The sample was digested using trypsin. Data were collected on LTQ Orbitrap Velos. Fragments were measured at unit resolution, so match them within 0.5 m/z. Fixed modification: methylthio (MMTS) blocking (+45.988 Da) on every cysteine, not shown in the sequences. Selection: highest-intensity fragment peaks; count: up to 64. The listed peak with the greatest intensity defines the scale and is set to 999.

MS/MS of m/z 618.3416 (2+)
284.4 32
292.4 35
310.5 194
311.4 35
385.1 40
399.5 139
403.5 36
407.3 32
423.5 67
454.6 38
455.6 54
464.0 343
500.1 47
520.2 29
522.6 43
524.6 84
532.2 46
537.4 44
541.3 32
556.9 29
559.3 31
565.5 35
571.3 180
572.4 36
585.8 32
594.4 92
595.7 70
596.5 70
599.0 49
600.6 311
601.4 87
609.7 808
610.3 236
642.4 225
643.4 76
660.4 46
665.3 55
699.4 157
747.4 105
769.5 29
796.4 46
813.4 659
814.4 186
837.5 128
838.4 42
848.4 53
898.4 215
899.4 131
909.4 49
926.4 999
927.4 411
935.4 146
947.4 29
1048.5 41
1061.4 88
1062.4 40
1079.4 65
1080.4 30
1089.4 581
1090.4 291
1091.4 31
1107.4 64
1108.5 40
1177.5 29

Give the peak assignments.
310.5 -> y2 +YK, 537.4 -> y4 +NL, 594.4 -> y5 +G, 665.3 -> y6 +A, 837.5 -> y8 +TA, 399.5 -> b3 +RIE, 571.3 -> b5 +TA, 642.4 -> b6 +A, 699.4 -> b7 +G, 813.4 -> b8 +N, 926.4 -> b9 +L, 464.0 -> b9^2, 1089.4 -> b10 +Y, 796.4 -> b8-NH3, 909.4 -> b9-NH3, 898.4 -> a9, 609.7 -> prec-H2O^2, 610.3 -> prec-NH3^2, 572.4 -> b5+i, 643.4 -> b6+i, 814.4 -> b8+i, 838.4 -> y8+i, 927.4 -> b9+i, 1090.4 -> b10+i

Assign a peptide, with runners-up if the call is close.
RIETAAGNLYK - near certain, 99%